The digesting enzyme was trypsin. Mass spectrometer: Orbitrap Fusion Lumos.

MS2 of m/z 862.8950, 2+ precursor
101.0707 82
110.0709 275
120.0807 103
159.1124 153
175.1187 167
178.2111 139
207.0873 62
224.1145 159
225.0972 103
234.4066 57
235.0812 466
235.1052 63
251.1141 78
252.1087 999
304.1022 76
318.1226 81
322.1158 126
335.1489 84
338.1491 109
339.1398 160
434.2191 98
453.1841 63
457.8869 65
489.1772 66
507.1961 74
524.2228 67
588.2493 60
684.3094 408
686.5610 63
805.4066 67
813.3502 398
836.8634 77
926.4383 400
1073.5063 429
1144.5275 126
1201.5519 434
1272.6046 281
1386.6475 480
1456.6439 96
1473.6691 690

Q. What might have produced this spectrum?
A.
* NHSNAQFIESYVC[Carbamidomethyl]R (confident)

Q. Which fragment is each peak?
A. 101.0707 [Q immonium]; 110.0709 [H immonium]; 120.0807 [F immonium]; 175.1187 [y_1]; 207.0873 [int(HS-H2O)]; 224.1145 [a_2]; 225.0972 [int(HS)]; 235.0812 [b_2-NH3]; 252.1087 [b_2]; 318.1226 [y_2-NH3]; 322.1158 [b_3-NH3]; 335.1489 [y_2]; 339.1398 [b_3]; 434.2191 [y_3]; 453.1841 [b_4]; 507.1961 [b_5-NH3]; 524.2228 [b_5]; 684.3094 [y_5]; 813.3502 [y_6]; 926.4383 [y_7]; 1073.5063 [y_8]; 1201.5519 [y_9]; 1272.6046 [y_10]; 1386.6475 [y_11]; 1456.6439 [y_12-NH3]; 1473.6691 [y_12]

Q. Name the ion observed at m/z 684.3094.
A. At m/z 684.3094: y_5, corresponding to the last 5 residues (SYVCR), charge 1+.

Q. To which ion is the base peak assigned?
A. What appears at m/z 252.1087 is b_2, namely the first 2 residues (NH), charge 1+.